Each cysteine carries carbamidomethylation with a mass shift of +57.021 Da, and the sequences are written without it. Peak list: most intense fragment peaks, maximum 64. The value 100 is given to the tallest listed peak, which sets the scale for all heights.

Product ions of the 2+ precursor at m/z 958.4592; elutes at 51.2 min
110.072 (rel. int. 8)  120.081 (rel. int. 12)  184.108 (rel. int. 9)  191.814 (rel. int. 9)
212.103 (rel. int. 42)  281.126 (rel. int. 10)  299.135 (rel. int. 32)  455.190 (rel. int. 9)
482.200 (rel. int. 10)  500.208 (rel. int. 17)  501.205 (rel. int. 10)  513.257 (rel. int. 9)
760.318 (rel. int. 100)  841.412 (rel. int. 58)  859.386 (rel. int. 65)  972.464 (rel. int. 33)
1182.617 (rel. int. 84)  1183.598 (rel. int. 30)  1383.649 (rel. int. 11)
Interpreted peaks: 120.081 = imm. F, 184.108 = int. PN-CO, 212.103 = int. PN, 281.126 = int. SPN-H2O, 299.135 = int. SPN, 500.208 = int. PNSSN, 513.257 = y4, 760.318 = y6, 841.412 = y15(2+), 859.386 = y7, 972.464 = y8, 1182.617 = y10
Top candidate: FSPNSSNPIIVSCGWDK[+8.0142] - good, 90%
Calculated monoisotopic mass: 1914.9025 Da; Bonds covered: 6 of 16; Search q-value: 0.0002; Source protein: Small ribosomal subunit protein RACK1 (RACK1, P63244); Residues: 156-172; Measured neutral mass: 1914.904 Da

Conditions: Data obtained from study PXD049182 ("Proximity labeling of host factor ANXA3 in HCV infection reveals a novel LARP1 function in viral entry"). Recorded for this sample: organism: Homo sapiens; hepatitis C virus; strain: Huh7.5; material: cell lysate streptavidin pull-down; extract: biotinylated proteins, streptavidin enrichment, in-gel trypsin digest. The protease here was trypsin. Instrument: Q Exactive; fragmentation: HCD.